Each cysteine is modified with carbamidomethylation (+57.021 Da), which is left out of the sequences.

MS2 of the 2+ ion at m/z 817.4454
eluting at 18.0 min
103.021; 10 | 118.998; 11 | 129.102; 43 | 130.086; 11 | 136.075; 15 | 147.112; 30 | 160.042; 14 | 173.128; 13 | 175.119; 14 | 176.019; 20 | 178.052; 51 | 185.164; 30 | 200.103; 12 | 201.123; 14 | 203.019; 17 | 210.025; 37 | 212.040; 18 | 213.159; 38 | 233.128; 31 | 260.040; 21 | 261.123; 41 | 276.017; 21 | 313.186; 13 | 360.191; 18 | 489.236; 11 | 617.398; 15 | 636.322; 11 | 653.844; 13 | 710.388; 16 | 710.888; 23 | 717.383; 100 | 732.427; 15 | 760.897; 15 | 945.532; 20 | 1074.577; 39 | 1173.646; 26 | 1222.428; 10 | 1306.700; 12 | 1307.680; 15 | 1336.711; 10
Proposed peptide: LSPYVENVDKQTLK 99%
Mods: none; Share of listed intensity explained: 44%; Backbone bonds with an ion: 9 of 13; Observed mass: 1632.876 Da; Residues the ladder does not order: N7-V8, K10-L13
Fragment matches:
129.10  y_1-H2O
130.09  y_1-NH3
136.08  imm. Y
147.11  y_1
173.13  a_2
201.12  b_2
360.19  internal PYV
489.24  internal PYVE
617.40  y_5
717.38  y_12²⁺
732.43  y_6
760.90  y_13²⁺
945.53  y_8
1074.58  y_9
1173.65  y_10
1336.71  y_11

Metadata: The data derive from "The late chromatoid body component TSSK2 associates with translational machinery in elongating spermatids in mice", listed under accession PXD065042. Taxon: Mus musculus. Experimental condition: strain: C57BL/6; material: testis lysate; treatment: anti-TSSK2 immunoprecipitation; extract: co-immunoprecipitation on Protein G beads. The protein sample was treated with trypsin for digestion. Fragmentation by HCD; spectra measured on Q Exactive HF.